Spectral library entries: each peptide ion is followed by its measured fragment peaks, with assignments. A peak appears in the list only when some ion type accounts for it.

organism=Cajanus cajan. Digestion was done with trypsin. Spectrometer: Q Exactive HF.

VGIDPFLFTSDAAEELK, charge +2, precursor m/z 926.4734
130.087 5 y1-NH3
143.118 7 int. GI-CO
147.113 9 y1
157.097 7 b2
171.113 5 int. GI
213.087 7 int. DP
217.134 43 int. PF-CO
229.118 6 int. ID
245.129 71 int. PF
260.197 15 y2
270.181 7 b3
286.140 18 int. GID
357.213 5 a4
358.213 31 int. PFL
360.156 28 int. DPF
371.229 7 y3-H2O
385.207 43 b4
473.239 18 int. IDPF
505.280 5 int. PFLF
518.282 16 y4
589.324 13 y5
629.330 15 b6
660.355 34 y6
775.386 6 y7
862.417 40 y8
963.464 74 y9
1092.520 7 y10-H2O
1110.531 100 y10
1223.613 46 y11
1370.676 18 y12
1467.736 56 y13
Certainty: secure

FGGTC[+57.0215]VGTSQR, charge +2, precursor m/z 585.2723
133.043 5 Imm-C(cam)
159.076 4 int. GT
175.119 17 y1
177.103 3 a2
205.098 20 b2
216.098 6 int. SQ
262.086 3 int. TC[+57.0215]
262.119 4 b3
335.173 3 a4
345.156 5 b4-H2O
363.166 3 b4
373.185 3 y3-NH3
390.210 10 y3
491.257 5 y4
530.270 5 y5-H2O
531.253 4 y5-NH3
548.279 100 y5
647.347 38 y6
807.378 48 y7
908.423 9 y8
965.450 17 y9
1022.469 35 y10
Certainty: secure

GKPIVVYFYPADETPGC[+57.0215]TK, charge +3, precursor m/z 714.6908
136.076 62 Imm-Y
169.097 12 b2-NH3
183.149 14 int. PI-CO
185.165 12 int. IV-CO
186.124 9 b2
211.144 17 int. PI
213.160 8 int. IV
235.144 4 int. VY-CO
245.076 4 int. DE
248.160 4 y2
263.139 6 int. VY
281.636 5 y5^2
283.144 10 int. YF-CO
284.124 18 int. PAD
310.212 25 int. PIV
311.139 9 int. YF
315.112 12 int. PGC[+57.0215]
408.191 8 y3
409.280 17 int. PIVV
410.207 4 int. VYF
413.166 7 int. PADE
416.160 4 int. TPGC[+57.0215]
465.212 10 y4
495.328 6 b5
514.214 6 int. PADET
538.240 16 y10^2
544.254 6 y5-H2O
562.265 100 y5
572.345 9 int. PIVVY
594.398 9 b6
645.300 4 y6-H2O
663.313 23 y6
719.412 8 int. PIVVYF
757.460 15 b7
774.344 6 y7-H2O
792.358 10 y7
889.370 4 y8-H2O
904.529 17 b8
907.382 30 y8
960.408 4 y9-H2O
978.419 27 y9
1057.459 7 y10-H2O
1067.593 7 b9
1075.472 48 y10
Certainty: secure

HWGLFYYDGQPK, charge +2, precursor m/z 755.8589
130.086 13 y1-NH3
136.076 27 Imm-Y
147.113 26 y1
159.091 33 Imm-W
226.155 27 y2-H2O
244.108 13 int. WG
244.166 100 y2
279.098 4 int. YD
296.150 95 a2
301.114 4 int. DGQ
311.139 4 int. FY
318.182 18 int. GLF
324.145 84 b2
354.213 4 y3-H2O
355.197 11 y3-NH3
357.192 11 int. WGL
363.155 10 b3-H2O
381.166 11 b3
412.219 11 y4-NH3
429.246 38 y4
442.161 9 int. YYD
464.178 5 int. YDGQ
466.258 4 a4
481.244 10 int. GLFY
494.251 13 b4
544.273 14 y5
641.320 17 b5
707.341 18 y6
776.386 5 a6
804.381 15 b6
870.402 21 y7
1017.469 18 y8
1082.470 10 b8
1170.549 5 y10-NH3
1187.572 45 y10
1267.551 14 b10
1373.650 20 y11
Certainty: secure